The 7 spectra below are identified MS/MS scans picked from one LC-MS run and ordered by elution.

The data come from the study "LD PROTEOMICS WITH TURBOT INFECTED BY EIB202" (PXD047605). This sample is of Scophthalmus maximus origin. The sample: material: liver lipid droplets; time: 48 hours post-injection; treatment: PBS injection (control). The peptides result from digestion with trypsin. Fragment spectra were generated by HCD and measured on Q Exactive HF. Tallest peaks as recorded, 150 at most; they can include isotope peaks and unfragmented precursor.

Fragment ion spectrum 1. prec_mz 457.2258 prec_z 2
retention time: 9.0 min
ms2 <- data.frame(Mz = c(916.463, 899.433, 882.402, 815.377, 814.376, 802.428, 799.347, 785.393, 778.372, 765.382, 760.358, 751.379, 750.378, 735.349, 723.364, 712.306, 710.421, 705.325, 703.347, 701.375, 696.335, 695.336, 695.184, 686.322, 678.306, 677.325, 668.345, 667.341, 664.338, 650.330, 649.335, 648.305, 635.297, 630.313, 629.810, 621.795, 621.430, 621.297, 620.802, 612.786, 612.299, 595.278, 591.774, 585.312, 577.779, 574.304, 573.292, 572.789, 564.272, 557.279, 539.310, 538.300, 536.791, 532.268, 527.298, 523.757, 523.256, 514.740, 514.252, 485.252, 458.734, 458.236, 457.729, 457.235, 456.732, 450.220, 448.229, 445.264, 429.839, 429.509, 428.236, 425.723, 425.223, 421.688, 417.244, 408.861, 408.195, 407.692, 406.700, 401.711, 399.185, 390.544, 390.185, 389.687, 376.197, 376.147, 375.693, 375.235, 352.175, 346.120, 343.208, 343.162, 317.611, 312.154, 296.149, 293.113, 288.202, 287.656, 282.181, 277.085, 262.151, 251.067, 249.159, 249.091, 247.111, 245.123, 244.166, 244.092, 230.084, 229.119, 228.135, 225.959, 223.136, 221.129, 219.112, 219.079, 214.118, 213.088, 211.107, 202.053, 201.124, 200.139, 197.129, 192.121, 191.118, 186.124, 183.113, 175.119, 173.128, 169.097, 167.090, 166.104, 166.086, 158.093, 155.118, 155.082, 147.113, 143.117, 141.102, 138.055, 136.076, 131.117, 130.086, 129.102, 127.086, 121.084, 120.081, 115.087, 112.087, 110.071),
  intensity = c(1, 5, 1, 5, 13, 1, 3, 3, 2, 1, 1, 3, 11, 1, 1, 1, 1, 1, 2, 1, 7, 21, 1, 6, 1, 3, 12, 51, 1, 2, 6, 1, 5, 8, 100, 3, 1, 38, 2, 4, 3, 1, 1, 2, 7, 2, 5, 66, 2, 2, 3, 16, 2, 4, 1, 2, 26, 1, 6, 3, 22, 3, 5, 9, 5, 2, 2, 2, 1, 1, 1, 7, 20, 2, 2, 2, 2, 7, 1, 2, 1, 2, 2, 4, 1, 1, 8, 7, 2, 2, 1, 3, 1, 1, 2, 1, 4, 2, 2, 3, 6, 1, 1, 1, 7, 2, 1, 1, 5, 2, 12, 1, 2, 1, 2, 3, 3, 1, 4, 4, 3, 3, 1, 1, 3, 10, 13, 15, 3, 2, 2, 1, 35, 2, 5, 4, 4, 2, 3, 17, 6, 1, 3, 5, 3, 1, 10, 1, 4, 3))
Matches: {"VM(ox)EYISR": "99%"}
Matched peaks:
667.34	y5
538.30	y4
175.12	y1
183.11	b2-CH4SO
814.38	y6
668.35	y5 isotope
750.38	y6-CH4SO
375.69	y6-CH4SO^2
375.24	y3
247.11	b2
407.69	y6^2
136.08	imm(Y)
649.34	y5-H2O
262.15	y2
815.38	y6 isotope
112.09	imm(R-NH3)
751.38	y6-CH4SO isotope
408.20	y6^2 isotope
158.09	y1-NH3
245.12	y2-NH3
376.20	y6-CH4SO^2 isotope
312.15	b3-CH4SO
Likely also present: INVENVEENRR, 3+, precursor 457.90. Ions: b2 228.14, y3 445.26, y4 574.30, y5 703.35, y7 916.46

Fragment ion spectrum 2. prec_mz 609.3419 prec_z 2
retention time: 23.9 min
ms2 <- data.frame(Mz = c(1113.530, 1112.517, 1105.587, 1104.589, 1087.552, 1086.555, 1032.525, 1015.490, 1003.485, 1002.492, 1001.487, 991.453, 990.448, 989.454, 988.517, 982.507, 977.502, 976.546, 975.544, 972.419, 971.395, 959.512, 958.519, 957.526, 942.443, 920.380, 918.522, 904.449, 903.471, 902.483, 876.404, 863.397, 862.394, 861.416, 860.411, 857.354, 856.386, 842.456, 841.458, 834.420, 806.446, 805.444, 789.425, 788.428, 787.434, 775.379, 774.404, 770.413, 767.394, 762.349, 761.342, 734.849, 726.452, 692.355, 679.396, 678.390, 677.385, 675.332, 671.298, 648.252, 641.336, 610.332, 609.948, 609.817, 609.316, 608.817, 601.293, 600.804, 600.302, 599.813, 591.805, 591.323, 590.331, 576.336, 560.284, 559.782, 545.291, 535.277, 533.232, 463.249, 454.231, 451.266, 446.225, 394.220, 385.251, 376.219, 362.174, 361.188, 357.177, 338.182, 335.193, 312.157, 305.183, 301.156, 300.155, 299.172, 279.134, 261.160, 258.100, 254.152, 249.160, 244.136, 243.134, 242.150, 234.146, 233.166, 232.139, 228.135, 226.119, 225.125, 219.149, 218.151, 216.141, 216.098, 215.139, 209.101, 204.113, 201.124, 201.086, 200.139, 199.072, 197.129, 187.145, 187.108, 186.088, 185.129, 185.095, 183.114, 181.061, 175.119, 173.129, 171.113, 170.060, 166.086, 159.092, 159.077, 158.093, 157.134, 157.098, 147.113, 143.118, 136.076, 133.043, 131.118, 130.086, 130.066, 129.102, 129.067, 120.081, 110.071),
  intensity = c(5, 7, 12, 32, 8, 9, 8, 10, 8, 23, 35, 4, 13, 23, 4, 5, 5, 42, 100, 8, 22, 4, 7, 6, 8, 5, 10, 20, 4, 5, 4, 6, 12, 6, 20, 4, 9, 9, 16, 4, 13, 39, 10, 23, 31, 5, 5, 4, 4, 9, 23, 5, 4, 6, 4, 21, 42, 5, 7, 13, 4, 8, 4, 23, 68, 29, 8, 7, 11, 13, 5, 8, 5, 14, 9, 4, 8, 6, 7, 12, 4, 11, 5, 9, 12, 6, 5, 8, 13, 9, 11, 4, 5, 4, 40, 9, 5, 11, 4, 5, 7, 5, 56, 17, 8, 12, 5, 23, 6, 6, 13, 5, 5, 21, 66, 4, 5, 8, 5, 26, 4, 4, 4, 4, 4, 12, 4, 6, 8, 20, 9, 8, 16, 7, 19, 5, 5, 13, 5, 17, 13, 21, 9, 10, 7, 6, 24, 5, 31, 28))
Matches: {"IEGLQTLQTSK": "99%"}
Matched peaks:
975.54	y9
215.14	a2
243.13	b2
677.39	y6
976.55	y9 isotope
300.16	b3
805.44	y7
1104.59	y10
787.43	y7-H2O
129.10	y1-H2O
678.39	y6 isotope
147.11	y1
576.34	y5
806.45	y7 isotope
1105.59	y10 isotope
463.25	y4
335.19	y3
918.52	y8
394.22	y7-H2O^2
299.17	int. GLQ
234.15	y2
958.52	y9-NH3
130.09	y1-NH3
225.13	b2-H2O
957.53	y9-H2O
216.14	a2 isotope
244.14	b2 isotope
446.23	y4-NH3
679.40	y6 2nd isotope
301.16	b3 isotope

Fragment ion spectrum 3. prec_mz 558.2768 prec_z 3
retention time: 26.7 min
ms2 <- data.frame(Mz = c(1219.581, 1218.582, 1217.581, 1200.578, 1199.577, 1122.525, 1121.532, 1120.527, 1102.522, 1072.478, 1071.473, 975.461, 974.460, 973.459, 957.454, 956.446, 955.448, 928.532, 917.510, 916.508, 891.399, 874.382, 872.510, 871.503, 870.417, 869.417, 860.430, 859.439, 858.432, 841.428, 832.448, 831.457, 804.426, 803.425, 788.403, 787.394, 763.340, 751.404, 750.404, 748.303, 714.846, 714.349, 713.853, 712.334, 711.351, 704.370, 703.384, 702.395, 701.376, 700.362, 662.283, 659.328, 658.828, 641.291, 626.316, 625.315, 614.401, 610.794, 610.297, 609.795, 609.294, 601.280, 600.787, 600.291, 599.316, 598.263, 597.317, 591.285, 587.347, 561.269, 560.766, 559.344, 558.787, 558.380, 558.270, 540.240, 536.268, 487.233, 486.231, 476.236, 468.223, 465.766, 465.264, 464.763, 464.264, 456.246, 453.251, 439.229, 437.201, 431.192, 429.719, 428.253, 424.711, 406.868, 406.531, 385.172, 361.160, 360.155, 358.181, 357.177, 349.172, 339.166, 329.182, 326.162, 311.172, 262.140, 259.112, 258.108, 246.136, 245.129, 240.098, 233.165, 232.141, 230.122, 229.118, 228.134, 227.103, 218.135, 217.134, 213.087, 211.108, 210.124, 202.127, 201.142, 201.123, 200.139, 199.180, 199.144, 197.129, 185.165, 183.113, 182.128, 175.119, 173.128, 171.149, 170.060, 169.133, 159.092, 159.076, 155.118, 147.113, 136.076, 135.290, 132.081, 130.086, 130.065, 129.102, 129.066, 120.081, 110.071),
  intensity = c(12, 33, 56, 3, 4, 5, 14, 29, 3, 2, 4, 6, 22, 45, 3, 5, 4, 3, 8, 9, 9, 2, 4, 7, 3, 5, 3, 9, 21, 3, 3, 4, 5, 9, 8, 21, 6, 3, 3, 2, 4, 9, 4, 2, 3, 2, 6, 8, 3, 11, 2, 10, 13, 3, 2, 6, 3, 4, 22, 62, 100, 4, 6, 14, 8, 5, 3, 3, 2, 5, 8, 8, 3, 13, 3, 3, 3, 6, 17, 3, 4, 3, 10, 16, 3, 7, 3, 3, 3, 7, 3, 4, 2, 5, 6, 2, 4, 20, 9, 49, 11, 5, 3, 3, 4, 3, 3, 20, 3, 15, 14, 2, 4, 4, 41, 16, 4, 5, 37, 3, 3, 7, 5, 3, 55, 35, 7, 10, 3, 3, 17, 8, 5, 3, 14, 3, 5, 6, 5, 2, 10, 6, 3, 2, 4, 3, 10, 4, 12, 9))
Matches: {"VEQVPFDASTLHSDK": "99%"}
Matched peaks:
609.29	y11^2
609.80	y11^2 isotope
1217.58	y11
201.12	a2
357.18	b3
973.46	b9
229.12	b2
217.13	int. PF-CO
200.14	int. QV-CO
1218.58	y11 isotope
1120.53	y10
974.46	b9 isotope
610.30	y11^2 2nd isotope
858.43	y8
787.39	y7
360.16	int. PFD
258.11	int. EQ
486.23	y4
228.13	int. QV
245.13	int. PF
240.10	int. EQ-H2O
1121.53	y10 isotope
600.29	y11-H2O^2
658.83	y12^2
120.08	imm(F)
1219.58	y11 2nd isotope
700.36	b6
349.17	y3
129.10	y1-H2O
147.11	y1
659.33	y12^2 isotope
859.44	y8 isotope
714.35	y13-NH3^2
358.18	b3 isotope
110.07	imm(H)
599.32	y5
788.40	y7 isotope
560.77	y10^2
456.25	b4
431.19	int. PFDA
487.23	y4 isotope
975.46	b9 2nd isotope
159.08	int. AS
561.27	y10^2 isotope
202.13	a2 isotope
339.17	b3-H2O
956.45	b9-H2O isotope
218.14	int. PF-CO isotope
169.13	int. VP-CO
955.45	b9-H2O
361.16	int. PFD isotope
130.09	y1-NH3
428.25	a4
610.79	y11^2 3rd isotope
1199.58	y11-H2O
713.85	y13-H2O^2
230.12	b2 isotope
468.22	y4-H2O
714.85	y13-NH3^2 isotope
197.13	int. VP
429.72	y8^2
201.14	int. QV-CO isotope
262.14	y2
211.11	b2-H2O
329.18	a3
957.45	b9-H2O 2nd isotope
439.23	int. STLH
1102.52	y10-H2O
1200.58	y11-H2O isotope
259.11	int. EQ isotope
536.27	b5-NH3

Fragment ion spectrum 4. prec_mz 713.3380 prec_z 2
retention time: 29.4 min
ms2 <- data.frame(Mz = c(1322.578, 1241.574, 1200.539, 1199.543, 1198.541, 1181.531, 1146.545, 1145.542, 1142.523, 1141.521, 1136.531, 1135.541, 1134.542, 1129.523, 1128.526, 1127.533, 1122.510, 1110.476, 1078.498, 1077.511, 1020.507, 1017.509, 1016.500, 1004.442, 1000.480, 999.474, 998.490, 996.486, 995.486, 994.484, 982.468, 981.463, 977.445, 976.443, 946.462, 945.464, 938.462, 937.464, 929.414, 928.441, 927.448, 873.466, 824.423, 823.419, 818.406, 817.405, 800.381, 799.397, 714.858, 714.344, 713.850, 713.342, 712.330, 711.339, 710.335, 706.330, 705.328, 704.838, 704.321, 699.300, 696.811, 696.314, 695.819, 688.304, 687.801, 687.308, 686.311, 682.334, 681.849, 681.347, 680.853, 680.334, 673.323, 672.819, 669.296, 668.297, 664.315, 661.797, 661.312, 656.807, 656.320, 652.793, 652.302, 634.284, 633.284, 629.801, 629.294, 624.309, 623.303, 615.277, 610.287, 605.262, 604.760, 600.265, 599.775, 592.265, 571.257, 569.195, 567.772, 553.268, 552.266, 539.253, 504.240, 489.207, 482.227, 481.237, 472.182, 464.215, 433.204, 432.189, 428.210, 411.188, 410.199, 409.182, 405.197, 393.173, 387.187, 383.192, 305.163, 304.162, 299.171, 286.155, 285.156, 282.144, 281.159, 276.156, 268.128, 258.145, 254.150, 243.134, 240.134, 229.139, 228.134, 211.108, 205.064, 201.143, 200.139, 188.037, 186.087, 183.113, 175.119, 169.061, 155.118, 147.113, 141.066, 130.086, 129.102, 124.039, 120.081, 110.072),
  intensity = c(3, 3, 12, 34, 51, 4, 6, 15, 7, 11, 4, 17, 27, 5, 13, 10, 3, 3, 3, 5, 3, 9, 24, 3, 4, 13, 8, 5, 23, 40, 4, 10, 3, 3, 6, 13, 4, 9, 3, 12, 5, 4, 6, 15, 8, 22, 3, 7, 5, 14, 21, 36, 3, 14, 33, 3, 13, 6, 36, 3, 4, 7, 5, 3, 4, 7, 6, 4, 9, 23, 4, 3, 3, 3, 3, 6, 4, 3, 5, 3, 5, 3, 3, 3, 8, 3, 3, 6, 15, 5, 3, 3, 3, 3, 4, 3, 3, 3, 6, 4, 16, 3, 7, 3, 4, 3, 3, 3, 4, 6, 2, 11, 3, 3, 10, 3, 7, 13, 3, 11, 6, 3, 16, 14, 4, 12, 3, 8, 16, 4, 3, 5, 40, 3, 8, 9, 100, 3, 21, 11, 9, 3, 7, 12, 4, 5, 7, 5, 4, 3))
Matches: {"NLGM(ox)GNLSAFEEK": "99%"}
Matched peaks:
200.14	a2
1198.54	y11
228.13	b2
994.48	y9
713.34	p^2
1199.54	y11 isotope
710.34	y6
1134.54	y11-CH4SO
995.49	y9 isotope
713.85	p^2 isotope
1135.54	y11-CH4SO isotope
285.16	b3
552.27	y4
823.42	y7
623.30	y5
711.34	y6 isotope
147.11	y1
1200.54	y11 2nd isotope
276.16	y2
1141.52	y10
405.20	y3
937.46	y8
201.14	a2 isotope
258.15	y2-H2O
205.06	int. GM(ox)
387.19	y3-H2O
1142.52	y10 isotope
129.10	y1-H2O
624.31	y5 isotope
824.42	y7 isotope
432.19	b4
567.77	y11-CH4SO^2
229.14	b2 isotope
130.09	y1-NH3
656.32	y12^2
996.49	y9 2nd isotope
938.46	y8 isotope
120.08	imm(F)
599.78	y11^2
553.27	y4 isotope
211.11	b2-NH3
539.25	b6-CH4SO
268.13	b3-NH3
1004.44	b10-NH3
472.18	b5-NH3

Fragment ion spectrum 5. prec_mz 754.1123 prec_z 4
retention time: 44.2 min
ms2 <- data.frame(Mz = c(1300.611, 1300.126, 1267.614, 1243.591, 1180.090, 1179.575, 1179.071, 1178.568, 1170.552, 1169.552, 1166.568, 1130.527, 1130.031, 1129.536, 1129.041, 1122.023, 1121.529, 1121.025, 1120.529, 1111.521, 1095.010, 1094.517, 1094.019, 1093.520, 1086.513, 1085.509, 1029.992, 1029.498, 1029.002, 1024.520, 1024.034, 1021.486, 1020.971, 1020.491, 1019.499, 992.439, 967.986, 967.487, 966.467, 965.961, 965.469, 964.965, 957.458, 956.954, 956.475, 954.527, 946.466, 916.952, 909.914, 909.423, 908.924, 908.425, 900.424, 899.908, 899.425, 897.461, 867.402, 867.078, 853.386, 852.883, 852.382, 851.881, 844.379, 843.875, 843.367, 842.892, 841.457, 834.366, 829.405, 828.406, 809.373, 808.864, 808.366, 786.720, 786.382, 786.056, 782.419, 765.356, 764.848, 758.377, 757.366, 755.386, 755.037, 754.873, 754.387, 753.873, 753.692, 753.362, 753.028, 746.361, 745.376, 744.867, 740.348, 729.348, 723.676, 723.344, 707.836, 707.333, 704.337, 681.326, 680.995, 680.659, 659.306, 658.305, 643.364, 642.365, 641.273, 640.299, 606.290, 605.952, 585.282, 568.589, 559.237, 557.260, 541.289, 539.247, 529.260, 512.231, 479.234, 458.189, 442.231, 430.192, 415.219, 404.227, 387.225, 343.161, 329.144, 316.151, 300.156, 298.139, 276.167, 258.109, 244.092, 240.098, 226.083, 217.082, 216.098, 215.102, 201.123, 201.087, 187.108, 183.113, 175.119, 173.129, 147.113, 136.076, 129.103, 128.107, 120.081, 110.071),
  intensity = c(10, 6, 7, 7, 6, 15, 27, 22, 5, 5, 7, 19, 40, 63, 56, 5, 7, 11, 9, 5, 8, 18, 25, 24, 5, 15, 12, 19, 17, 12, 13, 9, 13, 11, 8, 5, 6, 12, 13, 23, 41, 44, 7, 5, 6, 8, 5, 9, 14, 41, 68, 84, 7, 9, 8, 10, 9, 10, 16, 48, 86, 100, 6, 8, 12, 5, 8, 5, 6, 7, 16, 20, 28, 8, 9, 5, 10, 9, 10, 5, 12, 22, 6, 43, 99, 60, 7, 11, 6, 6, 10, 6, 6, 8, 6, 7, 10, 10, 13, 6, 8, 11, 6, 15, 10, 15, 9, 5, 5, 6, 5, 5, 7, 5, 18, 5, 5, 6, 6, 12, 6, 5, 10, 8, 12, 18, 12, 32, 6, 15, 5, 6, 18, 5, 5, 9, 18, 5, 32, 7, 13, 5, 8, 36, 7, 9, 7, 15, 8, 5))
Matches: {"VTDVNEVAEQLLSSDNC(cam)NKDQIHQTR": "99%"}
Matched peaks:
851.88	y14^2
852.38	y14^2 isotope
908.43	y15^2
908.92	y15^2 isotope
1129.54	y19^2 isotope
1129.04	y19^2
852.88	y14^2 2nd isotope
964.97	y16^2
909.42	y15^2 2nd isotope
965.47	y16^2 isotope
1130.03	y19^2 2nd isotope
173.13	a2
201.12	b2
316.15	b3
808.37	y13^2
1179.07	y20^2 isotope
1094.02	y18^2 isotope
1093.52	y18^2
1178.57	y20^2
808.86	y13^2 isotope
1130.53	y19^2 3rd isotope
1029.50	y17^2 isotope
244.09	int. NE
1094.52	y18^2 2nd isotope
343.16	int. VNE
541.29	y4
216.10	int. NE-CO
1029.00	y17^2
853.39	y14^2 3rd isotope
809.37	y13^2 2nd isotope
658.31	b6
298.14	b3-H2O
1179.58	y20^2 2nd isotope
1085.51	b10
187.11	int. DV-CO
1029.99	y17^2 2nd isotope
387.23	a4
757.37	b7
843.37	y14-NH3^2
329.14	int. DVN
458.19	int. DVNE
1020.49	y17-NH3^2
1121.03	y19-NH3^2 isotope
707.84	y11^2 isotope
764.85	y12^2
867.08	y22^3
782.42	y6
415.22	b4
897.46	y7
707.33	y11^2
641.27	b6-NH3
899.91	y15-NH3^2
1120.53	y19-NH3^2
765.36	y12^2 isotope
217.08	int. TD
175.12	y1
899.43	y15-H2O^2
404.23	y3
843.88	y14-NH3^2 isotope
729.35	y18^3
1095.01	y18^2 3rd isotope
957.46	b9
1121.53	y19-NH3^2 2nd isotope
201.09	int. AE
828.41	b8
740.35	b7-NH3
258.11	int. EQ
659.31	b6 isotope
300.16	int. EVA
1300.13	y22^2
605.95	y15^3
829.41	b8 isotope
512.23	b5-NH3
442.23	int. VNEV
844.38	y14-NH3^2 2nd isotope
786.06	y20^3
1122.02	y19-NH3^2 3rd isotope
215.10	int. DV
240.10	int. EQ-H2O
606.29	y15^3 isotope
640.30	b6-H2O
183.11	b2-H2O
529.26	b5
1086.51	b10 isotope
110.07	imm(H)
539.25	y13^3
1169.55	y20-H2O^2
226.08	int. NE-H2O
276.17	y2
430.19	int. TDVN

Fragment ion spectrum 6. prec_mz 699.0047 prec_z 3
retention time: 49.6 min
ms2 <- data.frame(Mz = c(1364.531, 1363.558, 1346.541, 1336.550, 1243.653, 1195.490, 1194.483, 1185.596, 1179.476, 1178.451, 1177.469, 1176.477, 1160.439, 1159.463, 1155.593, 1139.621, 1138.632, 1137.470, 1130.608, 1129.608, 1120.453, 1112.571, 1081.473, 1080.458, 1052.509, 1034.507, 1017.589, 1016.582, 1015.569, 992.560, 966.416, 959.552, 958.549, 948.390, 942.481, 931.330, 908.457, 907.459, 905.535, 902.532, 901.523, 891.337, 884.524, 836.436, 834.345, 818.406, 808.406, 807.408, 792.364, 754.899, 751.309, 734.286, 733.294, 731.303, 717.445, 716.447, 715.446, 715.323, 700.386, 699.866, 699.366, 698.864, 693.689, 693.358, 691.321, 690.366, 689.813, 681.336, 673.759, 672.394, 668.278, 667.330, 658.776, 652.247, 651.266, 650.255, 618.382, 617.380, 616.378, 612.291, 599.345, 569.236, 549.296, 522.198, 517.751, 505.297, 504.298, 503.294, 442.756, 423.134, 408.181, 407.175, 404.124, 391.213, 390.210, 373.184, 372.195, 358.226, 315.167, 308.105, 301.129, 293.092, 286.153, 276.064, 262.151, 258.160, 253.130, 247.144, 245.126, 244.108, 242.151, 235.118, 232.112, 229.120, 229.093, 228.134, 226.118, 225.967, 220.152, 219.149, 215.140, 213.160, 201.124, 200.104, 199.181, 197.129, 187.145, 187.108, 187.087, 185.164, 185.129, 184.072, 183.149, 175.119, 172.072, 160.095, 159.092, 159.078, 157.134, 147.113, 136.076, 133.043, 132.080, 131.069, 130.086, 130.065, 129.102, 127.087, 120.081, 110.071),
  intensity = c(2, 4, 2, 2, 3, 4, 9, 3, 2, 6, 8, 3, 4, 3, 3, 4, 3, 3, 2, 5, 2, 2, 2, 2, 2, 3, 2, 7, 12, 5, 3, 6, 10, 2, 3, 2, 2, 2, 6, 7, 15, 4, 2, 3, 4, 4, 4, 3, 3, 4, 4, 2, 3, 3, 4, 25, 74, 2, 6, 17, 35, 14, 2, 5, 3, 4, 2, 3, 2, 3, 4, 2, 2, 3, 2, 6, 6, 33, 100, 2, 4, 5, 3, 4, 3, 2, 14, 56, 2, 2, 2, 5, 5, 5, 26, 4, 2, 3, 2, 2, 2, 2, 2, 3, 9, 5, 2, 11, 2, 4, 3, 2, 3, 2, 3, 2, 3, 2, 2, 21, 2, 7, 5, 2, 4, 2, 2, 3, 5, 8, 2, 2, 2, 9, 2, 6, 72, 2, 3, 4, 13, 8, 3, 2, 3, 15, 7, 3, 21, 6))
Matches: {"VFC(cam)DQTTNNGGWVLIQSR": "99%"}
Matched peaks:
616.38	y5
715.45	y6
159.09	imm(W)
503.29	y4
617.38	y5 isotope
390.21	y3
716.45	y6 isotope
219.15	a2
120.08	imm(F)
901.52	y7
504.30	y4 isotope
1015.57	y9
247.14	b2
958.55	y8
175.12	y1
262.15	y2
1194.48	b11
1177.47	b11-NH3
185.16	int. VL-CO
133.04	imm(C(cam))
213.16	int. VL
902.53	y7 isotope
1016.58	y9 isotope
959.55	y8 isotope
160.10	imm(W) isotope
650.26	b5
618.38	y5 2nd isotope
404.12	int. C(cam)DQ
258.16	int. WV-CO
391.21	y3 isotope
1129.61	y10
407.18	b3
1195.49	b11 isotope
244.11	int. GW
717.45	y6 2nd isotope
751.31	b6
373.18	y3-NH3
834.35	b7-H2O
599.35	y5-NH3
522.20	b4
1137.47	b10
276.06	int. C(cam)D
229.09	int. NN
1243.65	y11
358.23	y6^2
733.29	b6-H2O
1176.48	b11-H2O
242.15	int. IQ
423.13	int. FC(cam)D
172.07	int. NG
245.13	y2-NH3
408.18	b3 isotope
286.15	int. WV
220.15	a2 isotope
1017.59	y9 2nd isotope
442.76	y7-NH3^2
372.20	y3-H2O
1130.61	y10 isotope
308.11	int. FC(cam)
301.13	int. GGW
734.29	b6-NH3
505.30	y4 2nd isotope
948.39	b8-H2O

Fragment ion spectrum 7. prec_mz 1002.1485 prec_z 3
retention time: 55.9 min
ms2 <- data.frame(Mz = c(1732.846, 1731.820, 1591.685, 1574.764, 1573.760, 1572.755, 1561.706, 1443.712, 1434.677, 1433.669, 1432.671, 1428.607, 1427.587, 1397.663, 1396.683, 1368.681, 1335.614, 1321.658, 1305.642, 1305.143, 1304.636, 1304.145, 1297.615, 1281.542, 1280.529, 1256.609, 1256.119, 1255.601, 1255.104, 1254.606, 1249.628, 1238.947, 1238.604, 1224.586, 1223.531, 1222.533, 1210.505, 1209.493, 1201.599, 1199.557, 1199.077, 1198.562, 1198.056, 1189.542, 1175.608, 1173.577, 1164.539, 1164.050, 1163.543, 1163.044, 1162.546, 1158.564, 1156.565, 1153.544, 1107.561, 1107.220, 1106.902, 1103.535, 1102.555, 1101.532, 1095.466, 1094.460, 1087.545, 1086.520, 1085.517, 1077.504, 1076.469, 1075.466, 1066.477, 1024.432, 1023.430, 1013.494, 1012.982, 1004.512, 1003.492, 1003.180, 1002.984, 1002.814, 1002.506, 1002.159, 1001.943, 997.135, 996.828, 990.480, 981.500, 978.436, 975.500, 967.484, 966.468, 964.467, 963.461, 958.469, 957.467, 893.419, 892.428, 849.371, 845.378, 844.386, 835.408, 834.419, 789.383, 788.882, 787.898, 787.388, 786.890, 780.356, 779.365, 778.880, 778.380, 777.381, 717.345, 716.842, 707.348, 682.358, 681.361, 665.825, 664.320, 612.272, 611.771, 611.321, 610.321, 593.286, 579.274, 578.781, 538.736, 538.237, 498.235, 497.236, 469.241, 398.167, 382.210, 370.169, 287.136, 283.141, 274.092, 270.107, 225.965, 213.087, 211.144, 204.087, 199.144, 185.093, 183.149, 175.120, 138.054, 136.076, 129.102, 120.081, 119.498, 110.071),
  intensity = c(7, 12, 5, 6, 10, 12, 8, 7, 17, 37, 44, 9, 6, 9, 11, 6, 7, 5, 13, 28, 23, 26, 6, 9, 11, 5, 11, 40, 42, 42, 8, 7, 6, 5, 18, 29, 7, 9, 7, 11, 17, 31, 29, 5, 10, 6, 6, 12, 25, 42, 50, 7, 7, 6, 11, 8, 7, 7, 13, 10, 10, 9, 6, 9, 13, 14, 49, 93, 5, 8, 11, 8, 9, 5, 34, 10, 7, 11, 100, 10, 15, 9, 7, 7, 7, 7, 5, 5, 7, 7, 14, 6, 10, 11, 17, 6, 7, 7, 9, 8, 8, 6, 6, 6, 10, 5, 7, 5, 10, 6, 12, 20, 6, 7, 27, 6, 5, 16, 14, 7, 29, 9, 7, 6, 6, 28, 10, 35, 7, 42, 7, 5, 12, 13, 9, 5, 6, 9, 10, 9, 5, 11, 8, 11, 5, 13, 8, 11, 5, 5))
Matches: {"DPGQVLAPSDHGVGIEPIFPENTENSER": "99%"}
Matched peaks:
1075.47	y9
1162.55	y21^2
1076.47	y9 isotope
1432.67	y12
1163.04	y21^2 isotope
398.17	b4
1255.10	y23^2 isotope
1254.61	y23^2
1255.60	y23^2 2nd isotope
1433.67	y12 isotope
497.24	b5
1198.56	y22^2 isotope
610.32	b6
1222.53	y10
1198.06	y22^2
1305.14	y24^2 2nd isotope
538.24	y9^2
681.36	b7
1304.15	y24^2
1163.54	y21^2 2nd isotope
1304.64	y24^2 isotope
716.84	y12^2
1223.53	y10 isotope
1434.68	y12 2nd isotope
612.27	y10^2 isotope
611.77	y10^2
1305.64	y24^2 3rd isotope
283.14	int. PGQ
717.35	y12^2 isotope
1572.76	b16
1731.82	y15
1164.05	y21^2 3rd isotope
287.14	y2-NH3
1396.68	y26^2
185.09	a2
175.12	y1
120.08	imm(F)
498.24	b5 isotope
786.89	b16^2
778.38	b16-NH3^2
211.14	int. PI
1573.76	b16 isotope
213.09	b2
835.41	b17^2
593.29	b6-NH3
1012.98	y18^2
1561.71	y13
183.15	int. PI-CO
1335.61	y11
682.36	b7 isotope
469.24	a5
382.21	int. PGQV
611.32	b6 isotope
579.27	b12-NH3^2
1443.71	b15
578.78	b12-H2O^2
849.37	y7
787.39	b16^2 isotope
538.74	y9^2 isotope
1153.54	y21-H2O^2
665.83	b14^2
1574.76	b16 2nd isotope
270.11	b3
110.07	imm(H)
1189.54	y22-NH3^2
370.17	a4
778.88	b16-NH3^2 isotope
664.32	b7-NH3